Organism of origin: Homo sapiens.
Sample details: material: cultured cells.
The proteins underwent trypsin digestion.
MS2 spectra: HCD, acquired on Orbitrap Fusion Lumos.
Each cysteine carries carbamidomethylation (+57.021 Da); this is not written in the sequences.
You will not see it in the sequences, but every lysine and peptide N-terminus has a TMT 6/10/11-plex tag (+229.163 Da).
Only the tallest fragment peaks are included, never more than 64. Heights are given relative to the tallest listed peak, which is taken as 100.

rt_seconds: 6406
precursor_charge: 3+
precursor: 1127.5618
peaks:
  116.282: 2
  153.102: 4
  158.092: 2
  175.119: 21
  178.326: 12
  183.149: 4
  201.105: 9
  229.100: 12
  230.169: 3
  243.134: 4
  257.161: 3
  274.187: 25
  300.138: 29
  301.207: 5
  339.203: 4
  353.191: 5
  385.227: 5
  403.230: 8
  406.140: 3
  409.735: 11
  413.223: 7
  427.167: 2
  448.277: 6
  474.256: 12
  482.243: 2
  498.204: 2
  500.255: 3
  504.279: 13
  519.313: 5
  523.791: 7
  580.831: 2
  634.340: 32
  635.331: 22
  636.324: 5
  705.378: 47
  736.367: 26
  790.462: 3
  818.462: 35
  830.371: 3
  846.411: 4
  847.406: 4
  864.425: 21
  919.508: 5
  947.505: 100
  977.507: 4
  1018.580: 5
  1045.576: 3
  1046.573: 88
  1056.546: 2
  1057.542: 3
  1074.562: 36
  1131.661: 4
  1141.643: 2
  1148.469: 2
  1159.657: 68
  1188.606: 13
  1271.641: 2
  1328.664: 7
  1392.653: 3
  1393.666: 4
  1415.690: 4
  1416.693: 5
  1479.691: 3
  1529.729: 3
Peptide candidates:
#1 AFADALEVIPMALSENSGM(+15.99)NPIQTMTEVR | 0.95
Modified residues: oxidation on M19
Precursor mass error: -0.9 ppm
Fragment assignments: 158.092 is y1-NH3+ | 175.119 is y1+ | 201.105 is internal PM-CO | 229.100 is internal PM | 230.169 is whole tag | 243.134 is internal LE | 257.161 is y2-NH3+ | 274.187 is y2+ | 300.138 is internal PMA | 301.207 is b1+ | 339.203 is internal PIQ | 403.230 is y3+ | 406.140 is internal NSGM(+15.99) | 413.223 is internal IPMA | 448.277 is b2+ | 500.255 is internal PMALS | 504.279 is y4+ | 519.313 is b3+ | 634.340 is b4+ | 705.378 is b5+ | 736.367 is y6+ | 790.462 is a6+ | 818.462 is b6+ | 846.411 is y7-H2O+ | 847.406 is y7-NH3+ | 864.425 is y7+ | 919.508 is a7+ | 947.505 is b7+ | 977.507 is y8+ | 1018.580 is a8+ | 1046.573 is b8+ | 1056.546 is y9-H2O+ | 1057.542 is y9-NH3+ | 1074.562 is y9+ | 1131.661 is a9+ | 1141.643 is b9-H2O+ | 1159.657 is b9+ | 1188.606 is y10+ | 1271.641 is y11-CH4SO+ | 1328.664 is y12-CH4SO+ | 1392.653 is y12+ | 1393.666 is y12+ 13C | 1415.690 is y13-CH4SO+ | 1416.693 is y13-CH4SO+ 13C | 1479.691 is y13+ | 1529.729 is y14-CH4SO+